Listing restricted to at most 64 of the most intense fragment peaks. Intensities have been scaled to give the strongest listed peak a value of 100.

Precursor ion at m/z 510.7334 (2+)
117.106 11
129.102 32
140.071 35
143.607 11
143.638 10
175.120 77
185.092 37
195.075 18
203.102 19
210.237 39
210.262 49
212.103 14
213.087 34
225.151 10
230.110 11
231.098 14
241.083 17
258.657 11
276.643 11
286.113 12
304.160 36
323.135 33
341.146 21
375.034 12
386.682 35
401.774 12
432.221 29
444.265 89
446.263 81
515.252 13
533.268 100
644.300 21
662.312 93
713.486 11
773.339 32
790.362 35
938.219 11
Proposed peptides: {"ETQETQER": "99%"}
Modified residues: none; Calculated mass: 1019.4520 Da; Error: +0.3 ppm; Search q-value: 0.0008; Protein's organism: Homo sapiens; Neutral mass: 1019.452 Da
Fragment annotation: 533.268 y4, 662.312 y5, 175.120 y1, 304.160 y2, 386.682 y6-H2O(2+), 790.362 y6, 213.087 b2-H2O, 773.339 y6-NH3, 432.221 y3, 644.300 y5-H2O, 341.146 b3-H2O, 203.102 a2, 231.098 b2, 515.252 y4-H2O

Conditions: Taxonomy: Homo sapiens. enzyme=trypsin. Acquired on LTQ Orbitrap with HCD.